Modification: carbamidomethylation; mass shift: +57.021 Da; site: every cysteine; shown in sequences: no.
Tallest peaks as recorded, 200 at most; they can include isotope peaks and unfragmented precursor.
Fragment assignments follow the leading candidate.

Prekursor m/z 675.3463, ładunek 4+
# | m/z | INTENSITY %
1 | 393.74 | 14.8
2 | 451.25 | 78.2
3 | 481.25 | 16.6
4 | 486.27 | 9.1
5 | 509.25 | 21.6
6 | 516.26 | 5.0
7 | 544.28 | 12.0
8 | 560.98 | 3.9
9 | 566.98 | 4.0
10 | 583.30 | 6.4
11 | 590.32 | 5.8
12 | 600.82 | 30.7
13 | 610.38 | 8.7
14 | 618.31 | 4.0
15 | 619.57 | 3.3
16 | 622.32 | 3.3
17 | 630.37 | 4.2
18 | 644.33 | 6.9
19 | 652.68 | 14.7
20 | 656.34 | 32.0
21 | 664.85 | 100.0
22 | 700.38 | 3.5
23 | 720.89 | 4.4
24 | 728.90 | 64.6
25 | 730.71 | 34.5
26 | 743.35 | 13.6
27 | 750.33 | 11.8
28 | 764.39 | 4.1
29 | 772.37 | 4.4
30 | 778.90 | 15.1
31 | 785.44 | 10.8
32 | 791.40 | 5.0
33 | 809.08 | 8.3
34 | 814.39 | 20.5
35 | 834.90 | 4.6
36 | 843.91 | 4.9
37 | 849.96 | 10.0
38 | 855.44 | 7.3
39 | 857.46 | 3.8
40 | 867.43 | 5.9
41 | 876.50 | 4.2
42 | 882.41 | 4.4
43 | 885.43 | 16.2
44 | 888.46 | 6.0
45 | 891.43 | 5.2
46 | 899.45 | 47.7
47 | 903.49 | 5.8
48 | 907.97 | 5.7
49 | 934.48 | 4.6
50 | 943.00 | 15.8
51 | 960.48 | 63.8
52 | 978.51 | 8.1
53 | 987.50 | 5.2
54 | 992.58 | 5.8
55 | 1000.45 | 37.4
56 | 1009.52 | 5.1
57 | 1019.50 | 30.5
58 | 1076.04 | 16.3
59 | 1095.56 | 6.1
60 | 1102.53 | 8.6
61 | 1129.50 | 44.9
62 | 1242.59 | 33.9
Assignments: 630.37 [y(6)+], 393.74 [y(7)++], 451.25 [y(8)++], 544.28 [y(10)++], 600.82 [y(11)++], 664.85 [y(12)++], 728.90 [y(13)++], 486.27 [y(13)+++], 785.44 [y(14)++], 849.96 [y(15)++], 566.98 [y(15)+++], 943.00 [y(17)++], 978.51 [y(18)++], 652.68 [y(18)+++], 1095.56 [y(20)++], 730.71 [y(20)+++], 509.25 [b(4)+], 743.35 [b(6)+], 814.39 [b(7)+], 885.43 [b(8)+], 1000.45 [b(9)+], 1129.50 [b(10)+], 1242.59 [b(11)+], 899.45 [b(16)++], 656.34 [y(12)-NH3++], 934.48 [y(17)-NH3++], 867.43 [b(8)-H2O+]
Best match: (pyro)-QLFHYAAADELKQLADDREAALAR, 99%
Formula: C119H184N34O38
Monoisotopic mass: 2697.3511 Da
Explained intensity: 69%
Bond coverage: 13 of 23
Organism: Arabidopsis thaliana

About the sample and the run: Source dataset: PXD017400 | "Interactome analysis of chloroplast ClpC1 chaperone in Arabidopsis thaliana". Species sampled: Arabidopsis thaliana. Digestion: trypsin. For these measurements the instrument was Q Exactive.